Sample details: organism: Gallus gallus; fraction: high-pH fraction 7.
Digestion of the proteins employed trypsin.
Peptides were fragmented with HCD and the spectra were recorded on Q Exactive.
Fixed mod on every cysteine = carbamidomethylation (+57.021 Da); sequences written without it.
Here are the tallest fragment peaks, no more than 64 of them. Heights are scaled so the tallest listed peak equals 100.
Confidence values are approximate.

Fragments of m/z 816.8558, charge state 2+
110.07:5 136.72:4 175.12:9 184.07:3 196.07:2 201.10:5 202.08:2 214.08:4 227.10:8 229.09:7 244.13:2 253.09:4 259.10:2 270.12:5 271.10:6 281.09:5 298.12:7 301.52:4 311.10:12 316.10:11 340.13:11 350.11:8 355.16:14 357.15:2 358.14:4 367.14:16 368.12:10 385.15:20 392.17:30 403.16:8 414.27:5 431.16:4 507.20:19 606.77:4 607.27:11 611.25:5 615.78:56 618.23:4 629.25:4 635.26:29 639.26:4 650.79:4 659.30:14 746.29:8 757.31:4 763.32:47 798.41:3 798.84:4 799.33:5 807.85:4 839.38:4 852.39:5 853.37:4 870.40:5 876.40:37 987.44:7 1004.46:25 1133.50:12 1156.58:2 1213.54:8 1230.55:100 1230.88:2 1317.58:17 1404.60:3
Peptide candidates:
* GGGGSSPEQLQQDGCR - 99%
Formula: C62H101N23O27S
Calculated mass: 1631.6958 Da
Share of listed intensity explained: 78%
Protein match: Transmembrane anterior posterior transformation 1 (TAPT1, A0A8V0Y9S2)
Protein positions: 19-34
Species: Gallus gallus
Stretches of unproven order: G14-C15
Explained peaks:
110.07 5 unassigned
136.72 4 unassigned
175.12 9 y1
184.07 3 GGS-H2O internal
196.07 2 unassigned
201.10 5 a4
202.08 2 GGS internal
214.08 4 unassigned
227.10 8 PE internal
229.09 7 b4
244.13 2 unassigned
253.09 4 unassigned
259.10 2 GGGS internal
270.12 5 unassigned
271.10 6 unassigned
281.09 5 unassigned
298.12 7 b5-H2O
301.52 4 unassigned
311.10 12 unassigned
316.10 11 unassigned
340.13 11 unassigned
350.11 8 unassigned
355.16 14 PEQ internal
357.15 2 unassigned
358.14 4 unassigned
367.14 16 unassigned
368.12 10 unassigned
385.15 20 b6-H2O
392.17 30 y3
403.16 8 b6
414.27 5 unassigned
431.16 4 unassigned
507.20 19 y4
606.77 4 y10-H2O++
607.27 11 y10-NH3++
611.25 5 b8-H2O
615.78 56 y10++
618.23 4 y5-NH3
629.25 4 b8
635.26 29 y5
639.26 4 unassigned
650.79 4 y11-NH3++
659.30 14 y11++
746.29 8 y6-NH3
757.31 4 b9
763.32 47 y6
798.41 3 unassigned
798.84 4 unassigned
799.33 5 unassigned
807.85 4 prec-H2O++
839.38 4 unassigned
852.39 5 b10-H2O
853.37 4 b10-NH3
870.40 5 b10
876.40 37 y7
987.44 7 y8-NH3
1004.46 25 y8
1133.50 12 y9
1156.58 2 unassigned
1213.54 8 unassigned
1230.55 100 y10
1230.88 2 unassigned
1317.58 17 y11
1404.60 3 y12